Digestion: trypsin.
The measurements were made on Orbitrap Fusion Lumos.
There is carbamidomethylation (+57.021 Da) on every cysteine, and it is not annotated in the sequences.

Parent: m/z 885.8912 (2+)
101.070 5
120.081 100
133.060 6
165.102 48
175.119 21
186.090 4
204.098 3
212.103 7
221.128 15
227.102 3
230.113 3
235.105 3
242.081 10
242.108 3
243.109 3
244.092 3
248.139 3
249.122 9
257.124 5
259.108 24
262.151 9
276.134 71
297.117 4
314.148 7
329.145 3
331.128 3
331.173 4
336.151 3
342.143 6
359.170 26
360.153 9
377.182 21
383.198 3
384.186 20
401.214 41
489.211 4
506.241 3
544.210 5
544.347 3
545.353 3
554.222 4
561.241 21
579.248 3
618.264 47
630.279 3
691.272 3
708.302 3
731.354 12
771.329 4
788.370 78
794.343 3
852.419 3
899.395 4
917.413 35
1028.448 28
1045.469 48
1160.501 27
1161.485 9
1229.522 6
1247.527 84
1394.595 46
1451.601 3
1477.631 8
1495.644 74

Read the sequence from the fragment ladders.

Precursor m/z = 885.8912, charge = 2+, neutral mass = 1769.768 Da.

With water plus a proton (19.018) as the starting point, the y ladder from the C-terminus reads:
y1 175.119: +156.101 = R
y3 401.214: +226.095 = tentatively E + P, order unknown
y4 561.241: +160.027 = C(+57.02)
y5 618.264: +57.023 = G
y6 731.354: +113.090 = L/I
y7 788.370: +57.016 = G
y8 917.413: +129.043 = E
y9 1045.469: +128.056 = Q
y10 1160.501: +115.032 = D
y11 1247.527: +87.026 = S
y12 1394.595: +147.068 = F
y13 1495.644: +101.049 = T
The whole peptide (MH+) lies 275.13 above the last y ion, matching tentatively F + Q, or K + M(+15.99), order unknown

Starting from a proton (1.007), the b series reads from the N-terminus:
b2 276.134: +275.127 = tentatively F + Q, or K + M(+15.99), order unknown
b3 377.182: +101.048 = T

That gives (275.127 Da)TFSDQEGLGC(226.095 Da)R; these steps do not settle the rest. Mass does not tell L from I, so L stands for either.

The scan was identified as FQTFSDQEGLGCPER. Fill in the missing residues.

- FQ: calculated 275.127, observed 275.127
- PE: calculated 226.095, observed 226.095
Peptide mass: 1769.768 Da (calculated).

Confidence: near certain, 99%
Fragment annotation: {"101.070": "immonium Q", "120.081": "immonium F", "175.119": "y1", "212.103": "int(QT-H2O)", "221.128": "int(TF-CO)", "227.102": "int(PE)", "230.113": "int(QT)", "235.105": "int(FS)", "244.092": "int(DQ)", "248.139": "a2", "249.122": "int(TF)", "259.108": "b2-NH3", "276.134": "b2", "359.170": "b3-H2O", "360.153": "b3-NH3", "377.182": "b3", "383.198": "y3-H2O", "384.186": "y3-NH3", "401.214": "y3", "506.241": "b4-H2O", "561.241": "y4", "618.264": "y5", "708.302": "b6-H2O", "731.354": "y6", "788.370": "y7", "899.395": "y8-H2O", "917.413": "y8", "1028.448": "y9-NH3", "1045.469": "y9", "1160.501": "y10", "1229.522": "y11-H2O", "1247.527": "y11", "1394.595": "y12", "1477.631": "y13-H2O", "1495.644": "y13"}